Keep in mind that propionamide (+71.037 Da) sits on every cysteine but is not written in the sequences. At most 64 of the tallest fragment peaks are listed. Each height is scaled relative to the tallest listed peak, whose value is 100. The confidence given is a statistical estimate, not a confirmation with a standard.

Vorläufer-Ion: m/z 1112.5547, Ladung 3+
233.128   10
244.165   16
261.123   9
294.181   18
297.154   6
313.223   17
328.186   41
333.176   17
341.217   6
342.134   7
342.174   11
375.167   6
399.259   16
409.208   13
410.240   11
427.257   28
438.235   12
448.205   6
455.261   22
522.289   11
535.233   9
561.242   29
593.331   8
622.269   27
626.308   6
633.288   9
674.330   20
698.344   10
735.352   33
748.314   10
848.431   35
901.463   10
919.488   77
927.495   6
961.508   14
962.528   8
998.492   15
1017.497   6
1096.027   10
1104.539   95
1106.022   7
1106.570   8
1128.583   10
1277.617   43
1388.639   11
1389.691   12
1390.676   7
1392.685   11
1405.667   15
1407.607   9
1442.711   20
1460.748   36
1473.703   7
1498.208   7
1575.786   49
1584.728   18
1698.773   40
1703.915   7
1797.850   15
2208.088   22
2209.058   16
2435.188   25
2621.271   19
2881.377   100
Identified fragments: y3 +GEK 333.176 | y4 +N[Deamidated] 448.205 | y5 +S 535.233 | y6 +S 622.269 | y7 +L 735.352 | y8 +I 848.431 | y9 +I 961.508 | y14 1460.748 | y15 +N[Deamidated] 1575.786 | y16 +K 1703.915 | y18 2+ +EY 998.492 | y20 +PD 2208.088 | y20 2+ 1104.539 | y22 +NI 2435.188 | y23 +W 2621.271 | y24 2+ +Y 1392.685 | y25 +P 2881.377 | y26 2+ +N 1498.208 | b4 341.217 | b5 +N 455.261 | b8 +PYW 901.463 | b10 +NI 1128.583 | y10-NH3 2+ 522.289 | y20-NH3 2+ 1096.027 | b5-NH3 438.235 | b7-NH3 698.344 | a4 313.223 | p-H2O 3+ 1106.570 | int PY-CO 233.128 | int PY 261.123 | int GGLN 342.174 | int NPY 375.167 | int NPYW 561.242 | int PDEYK 633.288 | int PYWNI 674.330 | int PDEYKN[Deamidated] 748.314
Putative IDs:
1. LGGLNPYWNIPDEYKN[Deamidated]ANTNVIILSSN[Deamidated]GEK 0.65
2. LGGLNPYWNIPDEYKNAN[Deamidated]TNVIILSSN[Deamidated]GEK 0.15
3. LGGLNPYWNIPDEYKNANTN[Deamidated]VIILSSN[Deamidated]GEK 0.15
The doubt is over which residue is modified.
Precursor neutral mass: 3334.642 Da

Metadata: The sample originates from Flavobacterium johnsoniae. Digestion protease: trypsin. MS used: Q Exactive Plus. Multiply charged fragments may be listed at their singly charged m/z, since the data were charge-deconvoluted.